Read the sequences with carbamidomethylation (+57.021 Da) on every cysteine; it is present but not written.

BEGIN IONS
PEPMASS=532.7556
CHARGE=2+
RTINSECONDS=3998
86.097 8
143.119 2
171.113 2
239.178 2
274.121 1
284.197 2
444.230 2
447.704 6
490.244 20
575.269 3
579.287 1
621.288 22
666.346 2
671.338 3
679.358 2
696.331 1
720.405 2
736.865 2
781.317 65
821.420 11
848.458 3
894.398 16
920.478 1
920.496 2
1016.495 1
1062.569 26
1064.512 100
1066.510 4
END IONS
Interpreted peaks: 490.244 (y4) | 621.288 (y5 +M) | 781.317 (y6 +C) | 894.398 (y7 +I) | 447.704 (y7 2+) | 171.113 (b2 +GL) | 284.197 (b3 +I) | 444.230 (b4 +C) | 575.269 (b5 +M) | 143.119 (a2) | 1064.512 (precursor) | 274.121 (int IC) | 86.097 (L/I immonium)
Candidate sequences:
- GLICMPMSR (prob. 99%)
Modified residues: only the fixed ones | Error: -1.0 ppm | Cleavages seen: 4 of 8 | Stretches of unproven order: G1-L2, P6-R9

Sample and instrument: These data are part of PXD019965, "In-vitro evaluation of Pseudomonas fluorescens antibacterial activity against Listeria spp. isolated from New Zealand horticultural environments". Origin (species): Pseudomonas fluorescens. Cultures grown 24 h in BHI broth, pelleted; whole-cell lysates urea-denatured, cysteines alkylated with iodoacetamide, trypsin digested; nanoLC-MS/MS on TripleTOF 6600 with information-dependent acquisition, ProteinPilot search against UniProt P. fluorescens. Enzyme used for proteolysis: trypsin. MS instrument: TripleTOF 6600.